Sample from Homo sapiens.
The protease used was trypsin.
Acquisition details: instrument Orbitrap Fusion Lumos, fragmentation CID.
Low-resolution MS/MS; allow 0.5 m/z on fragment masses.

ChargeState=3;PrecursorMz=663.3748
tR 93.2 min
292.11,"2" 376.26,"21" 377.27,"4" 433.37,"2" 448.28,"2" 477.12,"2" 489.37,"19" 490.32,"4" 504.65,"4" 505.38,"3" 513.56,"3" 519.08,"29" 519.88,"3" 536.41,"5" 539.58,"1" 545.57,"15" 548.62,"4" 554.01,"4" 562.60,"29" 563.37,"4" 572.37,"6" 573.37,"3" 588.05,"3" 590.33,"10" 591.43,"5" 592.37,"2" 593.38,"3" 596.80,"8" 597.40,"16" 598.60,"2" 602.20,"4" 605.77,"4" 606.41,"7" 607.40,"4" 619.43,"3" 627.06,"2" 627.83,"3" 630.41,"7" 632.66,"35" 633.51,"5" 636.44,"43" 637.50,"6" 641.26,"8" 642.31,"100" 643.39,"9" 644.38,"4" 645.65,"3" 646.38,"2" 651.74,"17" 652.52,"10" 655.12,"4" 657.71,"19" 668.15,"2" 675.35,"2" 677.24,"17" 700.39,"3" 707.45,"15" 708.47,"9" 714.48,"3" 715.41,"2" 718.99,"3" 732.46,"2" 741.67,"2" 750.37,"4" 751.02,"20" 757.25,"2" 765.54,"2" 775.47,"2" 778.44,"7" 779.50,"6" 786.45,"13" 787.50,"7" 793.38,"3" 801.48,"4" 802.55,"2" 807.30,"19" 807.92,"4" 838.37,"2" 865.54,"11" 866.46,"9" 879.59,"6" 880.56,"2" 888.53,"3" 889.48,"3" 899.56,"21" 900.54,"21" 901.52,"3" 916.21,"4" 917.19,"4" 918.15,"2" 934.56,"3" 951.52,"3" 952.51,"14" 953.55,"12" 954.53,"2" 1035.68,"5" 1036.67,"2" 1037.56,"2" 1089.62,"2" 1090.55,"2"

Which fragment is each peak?
376.26 → y1 +K(tmt)
489.37 → y2 +L
636.44 → y3 +M(ox)
707.45 → y4 +A
778.44 → y5 +A
865.54 → y6 +S
952.51 → y7 +S
1089.62 → y8 +H
545.57 → y8++
651.74 → y10++ +VL
590.33 → b3 +(tmt)-C(cam)SI
786.45 → b5 +PV
899.56 → b6 +L
519.08 → b7++ +H
562.60 → b8++ +S
641.26 → b10++ +SA
677.24 → b11++ +A
750.37 → b12++ +M(ox)
807.30 → b13++ +L
619.43 → y3-NH3
642.31 → y10-H2O++
572.37 → b3-H2O
632.66 → b10-H2O++
657.71 → p-H2O+++
377.27 → y1 iso1
490.32 → y2 iso1
573.37 → b3-H2O iso1
637.50 → y3 iso1
708.47 → y4 iso1
787.50 → b5 iso1

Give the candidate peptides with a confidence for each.
#1 (tmt)-C(cam)SIPVLHSSAAM(ox)LK(tmt), 0.99

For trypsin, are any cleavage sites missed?
None present.

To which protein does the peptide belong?
Bystin (BYSL, Q13895), residues 315 to 328.

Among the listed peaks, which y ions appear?
y1, y2, y3, y4, y5, y6, y7, y8 and y10.